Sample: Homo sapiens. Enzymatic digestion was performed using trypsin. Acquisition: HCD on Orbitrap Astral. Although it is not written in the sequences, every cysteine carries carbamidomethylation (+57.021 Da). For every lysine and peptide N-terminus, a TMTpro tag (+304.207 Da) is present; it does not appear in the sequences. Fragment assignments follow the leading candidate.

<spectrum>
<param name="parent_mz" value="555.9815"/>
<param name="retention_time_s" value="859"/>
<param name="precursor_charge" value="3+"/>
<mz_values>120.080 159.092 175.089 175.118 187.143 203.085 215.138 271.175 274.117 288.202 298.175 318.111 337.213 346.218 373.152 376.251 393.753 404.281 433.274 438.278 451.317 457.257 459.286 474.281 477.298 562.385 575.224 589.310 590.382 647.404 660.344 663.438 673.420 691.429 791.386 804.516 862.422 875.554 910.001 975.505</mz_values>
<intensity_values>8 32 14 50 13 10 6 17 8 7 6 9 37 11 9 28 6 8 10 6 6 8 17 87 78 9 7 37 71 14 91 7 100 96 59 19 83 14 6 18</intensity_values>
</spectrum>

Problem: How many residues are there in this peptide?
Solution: It has 12 residues.

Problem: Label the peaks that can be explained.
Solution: immonium W = 159.092 | int(AM-CO) = 175.089 | y1 = 175.118 | int(TL-CO) = 187.143 | int(AM) = 203.085 | int(TL) = 215.138 | y2-NH3 = 271.175 | y2 = 288.202 | int(MAD) = 318.111 | int(ADW) = 373.152 | b1 = 376.251 | y3-NH3 = 457.257 | b2-H2O = 459.286 | y3 = 474.281 | b2 = 477.298 | a3 = 562.385 | y4 = 589.310 | b3 = 590.382 | y5 = 660.344 | a4 = 663.438 | b4-H2O = 673.420 | b4 = 691.429 | y6 = 791.386 | b5 = 804.516 | y7 = 862.422 | b6 = 875.554 | y8 = 975.505

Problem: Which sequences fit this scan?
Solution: ATLTLAMADWLR - 0.99